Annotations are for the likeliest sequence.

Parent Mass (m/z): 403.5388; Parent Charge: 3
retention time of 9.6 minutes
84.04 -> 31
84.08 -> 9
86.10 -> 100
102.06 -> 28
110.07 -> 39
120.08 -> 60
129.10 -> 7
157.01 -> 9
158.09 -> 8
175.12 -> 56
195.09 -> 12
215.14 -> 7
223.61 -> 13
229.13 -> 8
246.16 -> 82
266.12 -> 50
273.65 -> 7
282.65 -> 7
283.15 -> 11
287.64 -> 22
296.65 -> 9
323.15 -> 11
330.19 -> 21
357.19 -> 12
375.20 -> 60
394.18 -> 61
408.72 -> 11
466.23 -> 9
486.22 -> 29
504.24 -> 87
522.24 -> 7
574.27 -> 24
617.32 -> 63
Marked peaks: 175.12 is y1, 246.16 is y2, 375.20 is y3, 504.24 is y4, 617.32 is y5, 266.12 is b3, 394.18 is b4, 296.65 is b6^2+, 158.09 is y1-17, 229.13 is y2-17, 357.19 is y3-18, 486.22 is y4-18, 574.27 is b6-18, 287.64 is b6-18^2+, 195.09 is internal GH, 215.14 is internal TL, 323.15 is internal GHQ, 84.04 is imm E-18, 86.10 is imm L/I, 102.06 is imm E, 110.07 is imm H
Top candidate: AGHQPTLEEAR, 0.99
Molecular formula: C50H81N17O18
Share of listed intensity explained: 82%
Bond coverage: 7 of 10
Neutral mass: 1207.595 Da

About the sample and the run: Species: Xenopus laevis. Digestion of the proteins employed trypsin. The instrument used was Q Exactive Plus.